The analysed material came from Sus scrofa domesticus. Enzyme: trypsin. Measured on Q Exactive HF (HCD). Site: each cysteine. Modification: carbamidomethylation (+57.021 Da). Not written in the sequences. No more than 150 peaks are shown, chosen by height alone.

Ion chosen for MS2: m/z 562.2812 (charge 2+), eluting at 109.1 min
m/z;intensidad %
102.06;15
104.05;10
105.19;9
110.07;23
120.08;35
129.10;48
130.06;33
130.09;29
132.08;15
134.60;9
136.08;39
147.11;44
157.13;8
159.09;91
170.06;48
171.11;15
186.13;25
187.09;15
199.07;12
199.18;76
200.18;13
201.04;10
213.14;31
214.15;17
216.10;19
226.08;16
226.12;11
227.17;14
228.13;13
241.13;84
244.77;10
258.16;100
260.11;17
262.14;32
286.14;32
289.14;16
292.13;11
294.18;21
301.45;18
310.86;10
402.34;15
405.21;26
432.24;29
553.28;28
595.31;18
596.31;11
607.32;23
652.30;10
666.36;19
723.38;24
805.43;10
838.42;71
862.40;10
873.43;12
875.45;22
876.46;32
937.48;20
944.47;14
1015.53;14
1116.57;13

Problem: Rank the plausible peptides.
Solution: WVDGIMQFK
Assignment confidence: 0.99

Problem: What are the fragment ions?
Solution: 104.05 M immonium, 120.08 F immonium, 129.10 y1-H2O, 130.09 y1-NH3, 147.11 y1, 159.09 W immonium, 258.16 a2, 286.14 internal DGI, 294.18 y2, 405.21 y3-NH3, 553.28 y4, 666.36 y5, 723.38 y6, 838.42 y7, 937.48 y8

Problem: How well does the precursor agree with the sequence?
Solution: The computed m/z is 562.2839; the error is therefore -4.8 ppm.

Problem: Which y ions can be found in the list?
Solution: y1, y2, y4, y5, y6, y7 and y8.